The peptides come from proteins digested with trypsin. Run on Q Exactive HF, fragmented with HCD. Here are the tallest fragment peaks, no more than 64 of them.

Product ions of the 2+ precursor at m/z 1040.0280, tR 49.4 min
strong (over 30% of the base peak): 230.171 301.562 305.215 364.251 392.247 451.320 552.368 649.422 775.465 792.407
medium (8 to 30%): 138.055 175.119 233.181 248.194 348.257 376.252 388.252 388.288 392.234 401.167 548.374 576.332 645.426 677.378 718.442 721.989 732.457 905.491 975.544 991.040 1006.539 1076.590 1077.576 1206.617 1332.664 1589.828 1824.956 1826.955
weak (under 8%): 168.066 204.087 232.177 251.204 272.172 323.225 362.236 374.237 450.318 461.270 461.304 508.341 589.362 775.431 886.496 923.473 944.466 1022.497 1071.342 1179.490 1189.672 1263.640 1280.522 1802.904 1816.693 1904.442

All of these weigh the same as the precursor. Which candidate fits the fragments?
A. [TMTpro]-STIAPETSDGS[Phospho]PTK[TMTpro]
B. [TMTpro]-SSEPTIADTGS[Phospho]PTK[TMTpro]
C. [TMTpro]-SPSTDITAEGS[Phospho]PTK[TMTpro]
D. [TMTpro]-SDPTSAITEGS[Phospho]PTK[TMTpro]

C
Matched b and y ions: 6 for A, 6 for B, 12 for C and 8 for D.

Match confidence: 99%
Peak annotations:
| m/z | ion |
|---|---|
| 451.320 | y1 |
| 552.368 | y2 |
| 649.422 | y3 |
| 392.247 | b1 |
| 576.332 | b3 |
| 677.378 | b4 |
| 792.407 | b5 |
| 905.491 | b6 |
| 1006.539 | b7 |
| 1077.576 | b8 |
| 1206.617 | b9 |
| 1263.640 | b10 |
| 718.442 | y4-H3PO4 |
| 775.465 | y5-H3PO4 |
| 975.544 | y7-H3PO4 |
| 1076.590 | y8-H3PO4 |
| 1189.672 | y9-H3PO4 |
| 1589.828 | y13-H3PO4 |
| 1332.664 | b11-H3PO4 |
| 364.251 | a1 |
| 461.304 | a2 |
| 991.040 | prec-H3PO4 2+ |
| 401.167 | int. PSTD |
| 305.215 | tag ion |